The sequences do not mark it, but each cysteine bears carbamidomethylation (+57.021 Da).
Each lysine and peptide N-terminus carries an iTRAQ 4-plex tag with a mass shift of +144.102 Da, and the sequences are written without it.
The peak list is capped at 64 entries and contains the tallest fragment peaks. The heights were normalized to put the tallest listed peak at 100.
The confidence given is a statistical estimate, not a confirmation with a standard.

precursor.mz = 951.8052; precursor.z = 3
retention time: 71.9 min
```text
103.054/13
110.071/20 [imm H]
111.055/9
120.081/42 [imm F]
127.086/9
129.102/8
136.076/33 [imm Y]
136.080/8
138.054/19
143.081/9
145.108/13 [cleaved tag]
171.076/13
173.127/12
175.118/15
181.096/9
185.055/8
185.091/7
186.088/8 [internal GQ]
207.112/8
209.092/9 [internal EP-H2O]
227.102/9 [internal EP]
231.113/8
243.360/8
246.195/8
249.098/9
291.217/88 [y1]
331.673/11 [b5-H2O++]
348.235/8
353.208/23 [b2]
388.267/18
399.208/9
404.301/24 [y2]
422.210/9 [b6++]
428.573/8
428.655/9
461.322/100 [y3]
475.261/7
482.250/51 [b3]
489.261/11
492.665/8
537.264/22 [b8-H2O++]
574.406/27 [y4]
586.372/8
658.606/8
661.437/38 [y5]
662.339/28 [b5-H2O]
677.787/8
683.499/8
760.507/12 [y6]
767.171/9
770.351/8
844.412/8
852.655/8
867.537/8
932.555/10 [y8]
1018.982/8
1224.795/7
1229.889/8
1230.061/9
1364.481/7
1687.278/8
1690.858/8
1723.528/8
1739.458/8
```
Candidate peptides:
* AHEPTYFTVDCAEAGQGDVSIGIK	fairly confident
Modifications: only the fixed ones | Calculated mass: 2852.3894 Da | Intensity explained: 59% | Source protein: Filamin-A (FLNA, P21333) | Position in protein: 786-809 | Neutral mass: 2852.394 Da

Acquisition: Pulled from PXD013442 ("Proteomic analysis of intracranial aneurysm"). The material is from Homo sapiens. Proteins were subjected to digestion with trypsin. These are HCD spectra acquired on LTQ Orbitrap.